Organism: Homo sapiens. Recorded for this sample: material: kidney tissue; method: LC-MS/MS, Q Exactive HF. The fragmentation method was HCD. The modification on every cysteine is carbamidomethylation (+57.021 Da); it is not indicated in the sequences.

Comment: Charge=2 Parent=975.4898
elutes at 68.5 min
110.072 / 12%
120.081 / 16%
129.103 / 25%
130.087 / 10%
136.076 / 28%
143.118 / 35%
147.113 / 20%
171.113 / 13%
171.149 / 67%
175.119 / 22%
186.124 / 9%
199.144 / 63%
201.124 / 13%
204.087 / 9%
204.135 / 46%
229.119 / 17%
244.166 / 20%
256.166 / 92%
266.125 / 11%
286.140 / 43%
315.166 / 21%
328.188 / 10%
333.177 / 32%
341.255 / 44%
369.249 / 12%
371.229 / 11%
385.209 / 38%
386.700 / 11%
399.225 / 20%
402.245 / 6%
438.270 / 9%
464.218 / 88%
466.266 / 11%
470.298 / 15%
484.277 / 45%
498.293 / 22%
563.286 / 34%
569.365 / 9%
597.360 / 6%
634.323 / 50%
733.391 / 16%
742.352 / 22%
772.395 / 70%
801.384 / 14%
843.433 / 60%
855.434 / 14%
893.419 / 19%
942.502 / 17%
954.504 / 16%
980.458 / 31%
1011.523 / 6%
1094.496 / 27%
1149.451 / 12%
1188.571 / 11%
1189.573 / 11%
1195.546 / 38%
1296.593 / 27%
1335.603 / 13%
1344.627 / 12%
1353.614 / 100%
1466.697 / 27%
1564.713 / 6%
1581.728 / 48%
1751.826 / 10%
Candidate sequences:
1) VVGIDLGTTNSCVAVMEGK | high, 99%
Mods: only the fixed ones
Calculated mass: 1948.9598 Da
Precursor mass error: +2.7 ppm
Matched intensity: 72%
Backbone bonds with an ion: 17 of 18
Protein's organism: Homo sapiens
Precursor neutral mass: 1948.965 Da
Fragment annotation: y1 = 147.113; y2 = 204.135; y3 = 333.177; y4 = 464.218; y5 = 563.286; y6 = 634.323; y7 = 733.391; y8 = 893.419; y9 = 980.458; y10 = 1094.496; y11 = 1195.546; y12 = 1296.593; y13 = 1353.614; y14 = 1466.697; y15 = 1581.728; y17 = 1751.826; b2 = 199.144; b3 = 256.166; b4 = 369.249; b5 = 484.277; b6 = 597.360; y1-H2O = 129.103; y1-NH3 = 130.087; y2-H2O = 186.124; y3-H2O = 315.166; y13-H2O = 1335.603; b5-H2O = 466.266; a2 = 171.149; a4 = 341.255; a6 = 569.365; internal-GI-CO = 143.118; internal-GI = 171.113; internal-ID-CO = 201.124; internal-ID = 229.119; internal-GID = 286.140; internal-VGID = 385.209; internal-GIDL = 399.225